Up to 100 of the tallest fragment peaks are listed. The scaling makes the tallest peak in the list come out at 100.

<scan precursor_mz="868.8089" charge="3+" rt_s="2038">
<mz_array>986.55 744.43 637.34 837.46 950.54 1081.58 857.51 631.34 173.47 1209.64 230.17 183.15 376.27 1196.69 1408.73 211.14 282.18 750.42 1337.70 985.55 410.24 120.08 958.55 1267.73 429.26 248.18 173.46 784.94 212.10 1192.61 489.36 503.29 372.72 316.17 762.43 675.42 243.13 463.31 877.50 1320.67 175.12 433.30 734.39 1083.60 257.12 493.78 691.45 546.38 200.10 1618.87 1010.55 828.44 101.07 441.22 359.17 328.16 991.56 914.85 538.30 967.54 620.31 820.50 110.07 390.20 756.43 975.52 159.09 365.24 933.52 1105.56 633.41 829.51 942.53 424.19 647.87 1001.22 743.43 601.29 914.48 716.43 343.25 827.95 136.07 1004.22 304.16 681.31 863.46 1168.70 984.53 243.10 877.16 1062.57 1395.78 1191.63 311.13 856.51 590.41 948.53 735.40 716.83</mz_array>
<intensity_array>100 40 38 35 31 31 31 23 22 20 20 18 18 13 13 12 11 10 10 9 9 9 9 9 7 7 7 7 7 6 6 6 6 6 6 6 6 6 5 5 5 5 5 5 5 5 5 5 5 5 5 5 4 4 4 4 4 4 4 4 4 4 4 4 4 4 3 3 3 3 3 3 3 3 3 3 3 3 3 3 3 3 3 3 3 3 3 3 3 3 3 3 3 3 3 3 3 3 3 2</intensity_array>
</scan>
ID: (+229.16)-C(+57.02)IQLLEPIAQQMLSLPVHER (confidence 0.99)
Formula: C112[13C]4H195N30[15N]O32S2; Monoisotopic mass: 2603.4130 Da; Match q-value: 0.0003; Protein match: Putative paired amphipathic helix protein (CTHT_0054930, G0SBV5); Residues: 1029-1048; Protein's organism: Chaetomium thermophilum
Fragment assignments:
y1: 175.12
y2: 304.16
y3: 441.22
y5: 637.34
y6: 750.42
y7: 837.46
y8: 950.54
y9: 1081.58
y10: 1209.64
y11: 1337.70
y12: 1408.73
y14: 1618.87
b1: 390.20
b2: 503.29
b3: 631.34
b4: 744.43
b5: 857.51
b6: 986.55
b7: 1083.60
b8: 1196.69
b9: 1267.73
b10: 1395.78
y3-NH3: 424.19
y5-NH3: 620.31
y10-H2O: 1191.63
y10-NH3: 1192.61
y11-NH3: 1320.67
a4: 716.43
a5: 829.51
a6: 958.55
a8: 1168.70
PI-CO internal: 183.15
AQ internal: 200.10
PI internal: 211.14
LE internal: 243.13
QQ internal: 257.12
PIA internal: 282.18
AQQ internal: 328.16
PIAQ internal: 410.24
PIAQQ internal: 538.30
imm. Q: 101.07
imm. H: 110.07
tag ion: 230.17

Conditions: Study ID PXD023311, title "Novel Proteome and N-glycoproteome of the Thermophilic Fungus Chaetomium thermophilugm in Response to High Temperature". The analysed material came from Thermochaetoides thermophila. Sample conditions: strain: CGMCC 3.17990; material: mycelium; medium: CCM medium; time: 3 days growth; temperature: 30, 50 and 55 °C mixed in one TMT set; fraction: 4. The protein sample was treated with trypsin for digestion. The instrument was Q Exactive Plus, and the fragmentation method was HCD.